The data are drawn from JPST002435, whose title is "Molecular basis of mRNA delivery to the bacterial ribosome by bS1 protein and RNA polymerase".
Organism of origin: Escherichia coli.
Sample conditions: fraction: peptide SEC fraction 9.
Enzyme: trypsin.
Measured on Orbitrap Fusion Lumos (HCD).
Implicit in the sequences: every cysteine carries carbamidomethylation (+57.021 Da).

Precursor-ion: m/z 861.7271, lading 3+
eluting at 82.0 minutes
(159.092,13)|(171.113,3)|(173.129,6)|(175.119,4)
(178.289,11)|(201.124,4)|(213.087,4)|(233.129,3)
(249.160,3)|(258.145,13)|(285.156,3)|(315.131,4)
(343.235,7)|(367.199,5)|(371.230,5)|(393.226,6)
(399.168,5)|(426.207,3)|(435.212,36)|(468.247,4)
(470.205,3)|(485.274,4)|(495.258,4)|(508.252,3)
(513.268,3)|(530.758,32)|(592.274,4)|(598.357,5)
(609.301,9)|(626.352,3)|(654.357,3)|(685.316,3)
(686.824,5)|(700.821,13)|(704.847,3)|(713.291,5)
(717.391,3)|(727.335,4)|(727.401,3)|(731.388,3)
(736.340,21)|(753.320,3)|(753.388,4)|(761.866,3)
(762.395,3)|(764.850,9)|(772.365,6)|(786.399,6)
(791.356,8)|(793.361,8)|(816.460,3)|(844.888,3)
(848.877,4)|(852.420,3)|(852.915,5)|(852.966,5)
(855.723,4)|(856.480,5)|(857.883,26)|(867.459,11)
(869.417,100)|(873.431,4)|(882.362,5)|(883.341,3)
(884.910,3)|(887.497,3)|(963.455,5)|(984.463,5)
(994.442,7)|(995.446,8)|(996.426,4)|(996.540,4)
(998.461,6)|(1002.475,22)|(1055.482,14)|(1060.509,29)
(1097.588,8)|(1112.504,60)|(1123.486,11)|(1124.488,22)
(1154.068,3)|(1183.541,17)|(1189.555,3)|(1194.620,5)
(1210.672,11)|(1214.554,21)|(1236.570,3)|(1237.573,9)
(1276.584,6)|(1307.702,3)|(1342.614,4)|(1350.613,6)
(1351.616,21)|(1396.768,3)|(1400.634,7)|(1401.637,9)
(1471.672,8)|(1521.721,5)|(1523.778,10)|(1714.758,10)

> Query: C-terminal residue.
Arginine [R].

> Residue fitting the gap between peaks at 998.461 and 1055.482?
Observed 57.021, residue mass 57.021, matched to glycine (G).

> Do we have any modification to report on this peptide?
Nope.

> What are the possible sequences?
GIAYLHMSEPDWAGGEPYTDAFR - 0.99

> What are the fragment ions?
immonium W 159.092 | b2 171.113 | y1 175.119 | internal-PD 213.087 | internal-AGGE 315.131 | y3 393.226 | internal-PDW 399.168 | y7-H2O++ 426.207 | y7++ 435.212 | internal-PDWA 470.205 | y4 508.252 | y11++ 592.274 | y5 609.301 | y12++ 685.316 | b12++ 700.821 | b13-H2O++ 727.335 | b13++ 736.340 | b14++ 764.850 | y6 772.365 | b7 786.399 | y14++ 791.356 | b15++ 793.361 | b16-H2O++ 848.877 | parent-H2O+++ 855.723 | b16++ 857.883 | y7 869.417 | b8 873.431 | b9-H2O 984.463 | y8 998.461 | b9 1002.475 | y9 1055.482 | y10 1112.504 | y11 1183.541 | b11 1214.554 | y12-H2O 1351.616 | b12 1400.634 | b12 isotope 1401.637 | b13 1471.672 | b16 1714.758

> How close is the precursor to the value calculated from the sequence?
We calculate m/z 861.7252, so the error is +2.3 ppm.